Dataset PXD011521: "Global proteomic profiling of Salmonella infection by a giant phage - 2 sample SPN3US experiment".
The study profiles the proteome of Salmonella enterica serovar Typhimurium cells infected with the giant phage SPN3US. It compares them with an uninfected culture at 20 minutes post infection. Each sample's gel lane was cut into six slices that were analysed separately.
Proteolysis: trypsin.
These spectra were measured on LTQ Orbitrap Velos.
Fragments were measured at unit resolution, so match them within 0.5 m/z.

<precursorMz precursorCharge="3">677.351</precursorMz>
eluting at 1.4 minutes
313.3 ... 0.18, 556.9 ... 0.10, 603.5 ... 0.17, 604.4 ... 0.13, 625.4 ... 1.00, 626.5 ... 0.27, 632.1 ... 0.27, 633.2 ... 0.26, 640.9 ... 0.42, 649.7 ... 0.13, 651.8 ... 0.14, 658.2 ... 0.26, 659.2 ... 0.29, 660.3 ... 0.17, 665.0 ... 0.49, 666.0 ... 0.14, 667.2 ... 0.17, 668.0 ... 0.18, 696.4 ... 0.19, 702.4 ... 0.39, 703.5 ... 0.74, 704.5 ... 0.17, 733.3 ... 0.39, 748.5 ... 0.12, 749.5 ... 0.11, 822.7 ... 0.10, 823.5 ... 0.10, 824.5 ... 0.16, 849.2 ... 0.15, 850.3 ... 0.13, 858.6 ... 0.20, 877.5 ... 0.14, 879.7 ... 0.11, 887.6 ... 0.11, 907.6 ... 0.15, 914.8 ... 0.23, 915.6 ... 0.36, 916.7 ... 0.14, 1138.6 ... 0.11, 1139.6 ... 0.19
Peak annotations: 625.4 y7 | 313.3 y7 2+ | 696.4 y8 +A | 824.5 y10 +GA | 665.0 y14 2+ | 702.4 b7 | 668.0 b13 2+ | 703.5 b14 2+ +A | 858.6 b18 2+ | 626.5 y7 13C
Candidate: TGSLIMVFEVEGAAPAAAPAK - 90%
PTMs: none
Backbone bonds with an ion: 5 of 20
Precursor neutral mass: 2029.031 Da